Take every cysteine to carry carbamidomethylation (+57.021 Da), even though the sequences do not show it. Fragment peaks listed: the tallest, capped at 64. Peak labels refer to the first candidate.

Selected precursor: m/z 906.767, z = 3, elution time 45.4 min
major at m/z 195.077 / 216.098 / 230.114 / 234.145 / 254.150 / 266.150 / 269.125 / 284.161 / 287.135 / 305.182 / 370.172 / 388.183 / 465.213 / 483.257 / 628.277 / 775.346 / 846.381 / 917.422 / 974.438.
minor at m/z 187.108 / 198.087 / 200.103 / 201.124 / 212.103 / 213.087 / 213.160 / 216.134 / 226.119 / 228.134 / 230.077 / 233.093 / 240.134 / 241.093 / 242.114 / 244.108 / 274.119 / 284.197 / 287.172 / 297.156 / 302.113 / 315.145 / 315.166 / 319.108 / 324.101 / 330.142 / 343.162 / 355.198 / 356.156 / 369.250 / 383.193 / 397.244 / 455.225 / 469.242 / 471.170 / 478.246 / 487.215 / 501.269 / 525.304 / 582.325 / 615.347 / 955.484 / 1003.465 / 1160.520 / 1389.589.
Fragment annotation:
234.145	y2
305.182	y3
465.213	y4
628.277	y5
775.346	y6
846.381	y7
917.422	y8
974.438	y9
1160.520	y10
1389.589	y13
230.114	b2
287.135	b3
388.183	b4
501.269	b5
216.134	y2-H2O
287.172	y3-H2O
212.103	b2-H2O
213.087	b2-NH3
269.125	b3-H2O
370.172	b4-H2O
483.257	b5-H2O
582.325	b6-H2O
955.484	b10-H2O
187.108	internal SV
198.087	internal NT-H2O
200.103	internal GAA
213.160	internal IV
216.098	internal NT
228.134	internal GLG
230.077	internal GGD
244.108	internal WG
274.119	internal DW-CO
297.156	internal VNT-H2O
302.113	internal DW
315.145	internal WGA
315.166	internal VNT
319.108	internal CAS
324.101	internal YC
343.162	internal LGGD
471.170	internal FYC
Likeliest peptide: TQGTIVNTASVSGLGGDWGAAFYCASK
Est. probability: 0.99
PTMs: only the fixed ones
Elemental formula: C118H180N32O40S
Calculated monoisotopic mass: 2717.2755 Da
Intensity explained: 73%
Neutral mass: 2717.279 Da
Stretches of unproven order: T1-Q2, V6-L14, G15-D17, S26-K27

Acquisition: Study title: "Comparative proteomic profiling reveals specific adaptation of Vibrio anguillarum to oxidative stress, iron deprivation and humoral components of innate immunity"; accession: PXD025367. Species: Vibrio anguillarum. Cleaved with trypsin. Run on Q Exactive, fragmented with HCD.